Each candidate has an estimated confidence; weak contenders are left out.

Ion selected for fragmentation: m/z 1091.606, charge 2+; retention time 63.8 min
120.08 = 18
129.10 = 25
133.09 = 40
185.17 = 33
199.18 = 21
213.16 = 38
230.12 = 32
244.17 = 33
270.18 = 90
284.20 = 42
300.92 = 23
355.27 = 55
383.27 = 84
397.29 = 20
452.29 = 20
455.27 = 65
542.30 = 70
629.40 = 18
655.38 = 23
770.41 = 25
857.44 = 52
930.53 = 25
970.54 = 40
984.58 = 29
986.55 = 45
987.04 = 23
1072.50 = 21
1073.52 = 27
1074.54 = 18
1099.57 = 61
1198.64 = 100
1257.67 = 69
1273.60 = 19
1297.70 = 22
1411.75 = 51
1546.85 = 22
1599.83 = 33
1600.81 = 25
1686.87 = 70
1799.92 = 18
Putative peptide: VIGLLSGMNVVELSDISPNPK - very high
PTMs: none | Calculated mass: 2181.1715 Da | Source protein: Iron-containing alcohol dehydrogenase (KII88_06245, A0AB35G025) | Position in protein: 52-72 | Taxon: Leuconostoc gelidum | Neutral mass: 2181.197 Da
Labelled peaks: 244.17 is y2; 455.27 is y4; 542.30 is y5; 655.38 is y6; 770.41 is y7; 857.44 is y8; 970.54 is y9; 1099.57 is y10; 1198.64 is y11; 1297.70 is y12; 1411.75 is y13; 1599.83 is y15; 1686.87 is y16; 1799.92 is y17; 213.16 is b2; 270.18 is b3; 383.27 is b4; 984.58 is b10; 129.10 is y1-18; 185.17 is a2; 355.27 is a4; 284.20 is int. IGL; 397.29 is int. IGLL

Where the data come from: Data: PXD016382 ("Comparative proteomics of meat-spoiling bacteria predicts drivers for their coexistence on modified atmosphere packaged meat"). Conditions of this sample: material: bacterial cells; medium: meat simulation medium; time: exponential growth phase. Digest: trypsin. Precursors were fragmented using HCD; instrument: Q Exactive HF-X.